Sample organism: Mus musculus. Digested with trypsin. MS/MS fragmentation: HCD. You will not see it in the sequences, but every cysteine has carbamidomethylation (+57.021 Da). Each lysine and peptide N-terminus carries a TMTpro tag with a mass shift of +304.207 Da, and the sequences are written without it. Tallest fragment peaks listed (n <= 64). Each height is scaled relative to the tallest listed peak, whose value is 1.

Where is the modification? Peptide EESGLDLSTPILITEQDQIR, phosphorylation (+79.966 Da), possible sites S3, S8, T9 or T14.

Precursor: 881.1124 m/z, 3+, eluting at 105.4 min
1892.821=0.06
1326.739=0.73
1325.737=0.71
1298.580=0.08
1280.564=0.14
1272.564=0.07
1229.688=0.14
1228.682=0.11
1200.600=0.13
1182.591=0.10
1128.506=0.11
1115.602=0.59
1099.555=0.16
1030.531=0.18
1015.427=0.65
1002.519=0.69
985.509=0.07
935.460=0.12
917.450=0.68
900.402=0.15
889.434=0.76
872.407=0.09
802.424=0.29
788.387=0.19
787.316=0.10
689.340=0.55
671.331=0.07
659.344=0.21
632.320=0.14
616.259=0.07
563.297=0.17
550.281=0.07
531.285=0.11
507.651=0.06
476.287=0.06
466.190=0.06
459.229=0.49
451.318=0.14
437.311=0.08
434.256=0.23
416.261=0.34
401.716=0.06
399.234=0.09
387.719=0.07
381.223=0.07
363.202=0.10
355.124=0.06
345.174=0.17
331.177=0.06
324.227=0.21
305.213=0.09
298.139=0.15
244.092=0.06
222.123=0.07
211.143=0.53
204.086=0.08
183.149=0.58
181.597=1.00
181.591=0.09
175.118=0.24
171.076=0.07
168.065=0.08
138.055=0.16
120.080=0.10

With the modification on S3 there is a fit to b5 at 900.402, b6 at 1015.427 and b7 at 1128.506; with it on S8 there is not. b5 at 900.402, b6 at 1015.427 and b7 at 1128.506 will fit S3 but will not fit T9. For y7 at 889.434, y8 at 1002.519 and y11 at 1325.737, S3 gives a match and placement on T14 gives none. Result: site S3, EES[+79.9663]GLDLSTPILITEQDQIR.

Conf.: 99%
Peak assignments: 175.118 = y1, 183.149 = PI-CO internal, 211.143 = PI internal, 244.092 = QD internal, 305.213 = whole tag, 324.227 = PIL internal, 399.234 = y3-NH3, 416.261 = y3, 434.256 = b1, 437.311 = PILI internal, 531.285 = y4, 563.297 = b2, 632.320 = b3-H3PO4, 659.344 = y5, 689.340 = b4-H3PO4, 787.316 = b4, 788.387 = y6, 802.424 = b5-H3PO4, 872.407 = y7-NH3, 889.434 = y7, 900.402 = b5, 917.450 = b6-H3PO4, 1002.519 = y8, 1015.427 = b6, 1030.531 = b7-H3PO4, 1115.602 = y9, 1128.506 = b7, 1228.682 = y10, 1229.688 = y10 isotope, 1298.580 = b9-H2O, 1325.737 = y11, 1326.739 = y11 isotope